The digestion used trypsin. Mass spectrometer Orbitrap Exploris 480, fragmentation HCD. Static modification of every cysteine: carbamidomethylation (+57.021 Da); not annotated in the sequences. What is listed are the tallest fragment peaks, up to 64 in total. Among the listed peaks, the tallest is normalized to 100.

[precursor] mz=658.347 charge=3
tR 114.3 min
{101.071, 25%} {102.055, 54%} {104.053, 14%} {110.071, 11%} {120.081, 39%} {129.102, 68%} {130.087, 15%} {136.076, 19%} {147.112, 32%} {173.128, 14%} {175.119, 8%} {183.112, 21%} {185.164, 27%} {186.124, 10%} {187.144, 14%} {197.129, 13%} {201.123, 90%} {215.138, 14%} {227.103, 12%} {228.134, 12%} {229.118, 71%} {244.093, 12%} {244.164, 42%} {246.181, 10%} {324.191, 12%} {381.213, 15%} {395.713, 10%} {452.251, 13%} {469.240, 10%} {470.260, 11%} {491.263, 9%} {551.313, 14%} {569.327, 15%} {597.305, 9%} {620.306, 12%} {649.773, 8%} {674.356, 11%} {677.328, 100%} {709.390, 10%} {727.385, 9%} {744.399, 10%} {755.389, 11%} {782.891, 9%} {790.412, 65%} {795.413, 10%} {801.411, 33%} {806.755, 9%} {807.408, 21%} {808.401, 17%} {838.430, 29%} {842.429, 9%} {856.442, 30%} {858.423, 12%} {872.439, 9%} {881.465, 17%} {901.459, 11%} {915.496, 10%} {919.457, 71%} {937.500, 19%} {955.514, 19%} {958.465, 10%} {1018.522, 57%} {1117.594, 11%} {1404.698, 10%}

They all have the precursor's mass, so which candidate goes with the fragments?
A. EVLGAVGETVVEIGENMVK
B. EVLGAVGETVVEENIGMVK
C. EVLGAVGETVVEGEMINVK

A. b and y ions with a match: 17 for A, 15 for B and 15 for C.

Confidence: 99%
Peak annotations:
  677.33 y6
  201.12 a2
  919.46 y8
  229.12 b2
  129.10 y1-H2O
  790.41 y7
  1018.52 y9
  102.06 a1
  147.11 y1
  856.44 b9
  838.43 b9-H2O
  807.41 y16-H2O²⁺
  937.50 b10-H2O
  955.51 b10
  130.09 y1-NH3
  381.21 b4-H2O
  569.33 b6
  104.05 M immonium
  551.31 b6-H2O
  452.25 b5-H2O
  228.13 GAV internal
  324.19 b3-H2O
  620.31 y5
  244.09 EN internal
  755.39 b8
  470.26 b5
  1117.59 y10
  246.18 y2
  395.71 y7²⁺
  1404.70 y13
  491.26 y4